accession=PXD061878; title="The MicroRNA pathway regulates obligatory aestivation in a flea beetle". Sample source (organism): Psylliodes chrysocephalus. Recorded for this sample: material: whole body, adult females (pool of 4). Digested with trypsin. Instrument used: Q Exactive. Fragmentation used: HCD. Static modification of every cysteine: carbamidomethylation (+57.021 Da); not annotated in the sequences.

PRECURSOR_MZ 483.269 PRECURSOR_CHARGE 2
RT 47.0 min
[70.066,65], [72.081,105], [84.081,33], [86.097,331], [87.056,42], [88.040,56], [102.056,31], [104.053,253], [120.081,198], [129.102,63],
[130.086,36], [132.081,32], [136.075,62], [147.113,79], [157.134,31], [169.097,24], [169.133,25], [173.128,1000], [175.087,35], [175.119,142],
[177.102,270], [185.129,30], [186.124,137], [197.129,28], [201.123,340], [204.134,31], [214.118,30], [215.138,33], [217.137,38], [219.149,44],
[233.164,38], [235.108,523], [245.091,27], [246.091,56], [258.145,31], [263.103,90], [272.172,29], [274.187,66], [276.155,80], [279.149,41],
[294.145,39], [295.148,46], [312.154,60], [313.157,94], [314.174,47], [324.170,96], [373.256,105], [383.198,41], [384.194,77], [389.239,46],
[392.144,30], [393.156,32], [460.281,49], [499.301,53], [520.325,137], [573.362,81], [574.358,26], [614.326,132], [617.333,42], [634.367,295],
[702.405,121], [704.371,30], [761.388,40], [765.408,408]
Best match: SLMNFVVR
ID confidence: 0.90
Not ruled out: none found
PTMs: none
Elemental formula: C43H72N12O11S
Matched intensity: 52%
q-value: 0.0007
Source protein: Fe2OG dioxygenase domain-containing protein (PSYICH_LOCUS13882, A0A9P0GJZ7)
Protein positions: 649-656
Organism: Psylliodes chrysocephalus
Assignments: 173.128 a2, 765.408 y6, 201.123 b2, 86.097 imm. L/I, 634.367 y5, 104.053 imm. M, 120.081 imm. F, 175.119 y1, 520.325 y4, 373.256 y3, 72.081 imm. V, 274.187 y2, 246.091 int MN, 87.056 imm. N, 393.156 int MNF